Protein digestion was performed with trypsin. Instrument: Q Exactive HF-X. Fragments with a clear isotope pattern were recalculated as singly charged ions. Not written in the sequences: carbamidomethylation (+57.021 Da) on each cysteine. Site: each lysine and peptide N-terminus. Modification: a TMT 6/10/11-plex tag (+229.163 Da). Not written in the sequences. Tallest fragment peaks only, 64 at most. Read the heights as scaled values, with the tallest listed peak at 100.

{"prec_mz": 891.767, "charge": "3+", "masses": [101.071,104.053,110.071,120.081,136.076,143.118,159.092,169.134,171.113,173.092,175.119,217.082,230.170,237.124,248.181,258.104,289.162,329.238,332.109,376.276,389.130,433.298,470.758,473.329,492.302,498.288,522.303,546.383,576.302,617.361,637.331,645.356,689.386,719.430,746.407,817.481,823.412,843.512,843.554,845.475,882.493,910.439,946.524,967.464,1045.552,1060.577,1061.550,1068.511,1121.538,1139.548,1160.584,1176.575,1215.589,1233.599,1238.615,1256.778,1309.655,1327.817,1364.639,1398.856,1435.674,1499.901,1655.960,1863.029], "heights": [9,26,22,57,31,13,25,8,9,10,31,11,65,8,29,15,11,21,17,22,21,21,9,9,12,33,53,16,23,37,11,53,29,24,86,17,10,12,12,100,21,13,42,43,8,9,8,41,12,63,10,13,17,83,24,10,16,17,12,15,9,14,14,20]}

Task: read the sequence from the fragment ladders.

The precursor has m/z 891.767 and charge 3+, which gives a neutral mass of 2672.279 Da.

y series, read from the C-terminus, starting from water plus a proton (19.018):
y1 175.119: +156.101 = R
y? 522.303: +347.184 = residues left unassigned
y? 637.331: +115.028 = D
y? 823.412: +186.081 = W
y? 910.439: +87.027 = S
y? 967.464: +57.025 = G
y? 1068.511: +101.047 = T
y? 1139.548: +71.037 = A
y? 1238.615: +99.067 = V
y? 1309.655: +71.040 = A
Going from the last y ion to the whole peptide (MH+): 1363.63 = residues left unassigned

For the b series, read from the N-terminus and start from a proton (1.007):
b1 329.238: +328.231 = V with the terminal +229.16
b3 576.302: +247.064 = a gap, perhaps C(+57.02) + S
b4 689.386: +113.084 = L/I
b5 746.407: +57.021 = G
b6 845.475: +99.068 = V
b7 946.524: +101.049 = T
b8 1061.550: +115.026 = D
b9 1176.575: +115.025 = D
b10 1233.599: +57.024 = G
b11 1364.639: +131.040 = M
b12 1435.674: +71.035 = A

Combined: V(247.064 Da)LGVTDDGMAVATGSWD(347.184 Da)R. These steps give only the mass of each gap. I and L are not distinguished.

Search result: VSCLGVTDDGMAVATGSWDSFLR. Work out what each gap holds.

247.064 Da is SC(+57.02), whose residues add up to 247.063.
347.184 Da is SFL, whose residues add up to 347.185.
Whole peptide: calculated 2672.278 Da, measured 2672.279.

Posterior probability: 0.99
Fragment matches: 175.119 y1; 522.303 y4; 637.331 y5; 823.412 y6; 910.439 y7; 967.464 y8; 1068.511 y9; 1139.548 y10; 1238.615 y11; 1309.655 y12; 329.238 b1; 576.302 b3; 689.386 b4; 746.407 b5; 845.475 b6; 946.524 b7; 1061.550 b8; 1176.575 b9; 1233.599 b10; 1364.639 b11; 1435.674 b12; 1121.538 y10-H2O; 1215.589 b10-H2O; 817.481 a6; 143.118 internal LG-CO; 171.113 internal LG; 173.092 internal AT; 217.082 internal TD; 332.109 internal TDD; 389.130 internal TDDG; 104.053 M immonium; 120.081 F immonium; 159.092 W immonium; 230.170 tag ion